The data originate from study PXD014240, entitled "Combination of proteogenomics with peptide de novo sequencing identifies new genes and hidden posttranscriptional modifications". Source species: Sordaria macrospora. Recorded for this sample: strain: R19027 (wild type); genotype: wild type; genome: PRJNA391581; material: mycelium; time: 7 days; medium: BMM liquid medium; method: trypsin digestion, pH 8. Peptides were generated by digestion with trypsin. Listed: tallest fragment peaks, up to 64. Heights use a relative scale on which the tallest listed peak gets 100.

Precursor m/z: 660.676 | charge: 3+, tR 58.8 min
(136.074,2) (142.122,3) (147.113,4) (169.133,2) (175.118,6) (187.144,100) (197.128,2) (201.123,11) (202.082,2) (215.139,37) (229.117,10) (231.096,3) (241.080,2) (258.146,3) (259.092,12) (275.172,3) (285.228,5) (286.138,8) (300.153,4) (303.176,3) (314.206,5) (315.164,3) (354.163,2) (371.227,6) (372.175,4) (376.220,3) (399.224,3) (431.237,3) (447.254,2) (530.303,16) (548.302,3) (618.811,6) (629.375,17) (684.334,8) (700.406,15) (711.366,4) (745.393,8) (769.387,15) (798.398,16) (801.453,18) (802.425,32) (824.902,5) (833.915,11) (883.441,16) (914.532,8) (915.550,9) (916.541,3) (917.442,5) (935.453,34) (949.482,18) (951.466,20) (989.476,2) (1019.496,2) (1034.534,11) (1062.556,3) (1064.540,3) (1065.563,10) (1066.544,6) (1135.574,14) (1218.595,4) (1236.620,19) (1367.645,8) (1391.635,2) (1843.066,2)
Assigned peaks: 147.113 is y1 +K | 275.172 is y2 +Q | 376.220 is y3 +T | 447.254 is y4 +A | 548.302 is y5 +T | 711.366 is y6 +Y | 798.398 is y7 +S | 935.453 is y8 +H | 1034.534 is y9 +V | 1135.574 is y10 +T | 1236.620 is y11 +T | 618.811 is y11++ | 1367.645 is y12 +M | 684.334 is y12++ | 769.387 is y14++ +GL | 833.915 is y15++ +E | 883.441 is y16++ +V | 215.139 is b2 +TI | 314.206 is b3 +V | 917.442 is b17++ | 258.146 is y2-NH3 | 1218.595 is y11-H2O | 824.902 is y15-H2O++ | 197.128 is b2-H2O | 187.144 is a2 | 201.123 is TV internal | 229.117 is VE internal | 286.138 is VEG internal | 300.153 is EGL internal | 399.224 is IVEG internal | 136.074 is imm. Y
Peptide: TIVEGLMTTVHSYTATQK (prob. 0.99)
Matched intensity: 60%
Bonds covered: 15 of 17
From protein: Glyceraldehyde-3-phosphate dehydrogenase (GPD, Q8WZN0)
Residues: 168-185
Species: Sordaria macrospora
Measured neutral mass: 1979.006 Da
Termini: one end was not made by the enzyme
Order not shown by the fragments: T1-I2, G5-L6